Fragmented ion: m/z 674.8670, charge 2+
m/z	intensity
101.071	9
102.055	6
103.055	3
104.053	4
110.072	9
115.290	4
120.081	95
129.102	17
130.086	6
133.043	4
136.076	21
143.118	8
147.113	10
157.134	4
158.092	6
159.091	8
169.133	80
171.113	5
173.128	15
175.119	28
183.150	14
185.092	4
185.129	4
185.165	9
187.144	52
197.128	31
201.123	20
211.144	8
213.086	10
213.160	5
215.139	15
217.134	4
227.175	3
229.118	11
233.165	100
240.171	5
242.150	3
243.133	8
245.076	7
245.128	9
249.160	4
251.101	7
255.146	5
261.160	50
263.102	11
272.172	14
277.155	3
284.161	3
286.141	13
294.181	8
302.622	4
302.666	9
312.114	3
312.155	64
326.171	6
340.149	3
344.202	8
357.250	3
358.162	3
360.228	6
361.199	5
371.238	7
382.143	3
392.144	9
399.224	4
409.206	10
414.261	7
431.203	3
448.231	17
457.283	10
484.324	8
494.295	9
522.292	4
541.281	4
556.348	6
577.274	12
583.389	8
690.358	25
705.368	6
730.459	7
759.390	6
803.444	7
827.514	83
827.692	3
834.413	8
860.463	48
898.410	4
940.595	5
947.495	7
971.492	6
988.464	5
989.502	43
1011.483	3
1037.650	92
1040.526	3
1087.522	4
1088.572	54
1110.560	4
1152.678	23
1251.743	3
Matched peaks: y1 +R at 175.119, y2 +W at 361.199, y3 +S at 448.231, y4 +E at 577.274, y5 +L at 690.358, y6 +I at 803.444, y7 +G at 860.463, y8 +E at 989.502, y9 +V at 1088.572, b2 +FI at 261.160, b3 +V at 360.228, y1-NH3 at 158.092, y3-NH3 at 431.203, y8-H2O at 971.492, a2 at 233.165, internal-VEG at 286.141, internal-IVEG at 399.224, imm. E at 102.055, imm. F at 120.081, imm. W at 159.091
Possible sequences: {"FIVEGILESWR": "very high, 99%"}
PTMs: none; Precursor mass error: +0.6 ppm; Bonds covered: 9 of 10; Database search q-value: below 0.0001; Observed mass: 1347.719 Da; Residues whose order the peaks leave open: F1-I2

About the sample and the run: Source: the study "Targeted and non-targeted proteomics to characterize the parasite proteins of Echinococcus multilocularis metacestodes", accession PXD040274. The sample was obtained from Echinococcus multilocularis. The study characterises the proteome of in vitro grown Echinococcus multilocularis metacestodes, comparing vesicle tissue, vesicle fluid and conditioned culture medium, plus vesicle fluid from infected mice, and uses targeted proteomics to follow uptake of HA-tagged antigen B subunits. Conditions of this sample: material: metacestode vesicle tissue; method: nanoLC C18, Q Exactive, data-dependent label-free. enzyme=trypsin. Spectra were acquired by HCD fragmentation.